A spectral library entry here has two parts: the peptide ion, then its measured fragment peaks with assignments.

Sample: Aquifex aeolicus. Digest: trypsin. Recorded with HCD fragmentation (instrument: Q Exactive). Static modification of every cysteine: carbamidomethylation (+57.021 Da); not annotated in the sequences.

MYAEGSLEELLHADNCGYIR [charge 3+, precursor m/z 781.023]
{1331.689, 15}
{1260.694, 7}
{1218.568, 21} <y10>
{1131.655, 8}
{1106.008, 11}
{1105.488, 52} <y9>
{1023.982, 38} <y18++>
{1015.467, 7} <y18-NH3++>
{1003.628, 5}
{1002.606, 14}
{988.465, 19} <y17++>
{979.461, 9} <y17-H2O++>
{968.424, 27} <y8>
{923.940, 28} <y16++>
{897.383, 13} <y7>
{895.429, 7} <y15++>
{889.522, 26}
{888.521, 15}
{851.915, 6} <y14++>
{795.370, 8} <y13++>
{730.851, 7} <y12++>
{703.458, 6}
{555.385, 8}
{553.248, 8} <y9++>
{366.147, 18} <b3>
{330.130, 10}
{300.156, 6}
{295.111, 31} <b2>
{282.144, 7}
{267.116, 100} <a2>
{259.091, 8} <internal EE>
{246.180, 6}
{235.108, 6} <internal YA>
{229.119, 7}
{222.095, 20}
{207.113, 8} <internal YA-CO>
{201.123, 15} <internal SL>
{201.087, 17} <internal AE>
{175.119, 10} <y1>
{173.092, 5} <internal AE-CO>
Est. probability: 0.99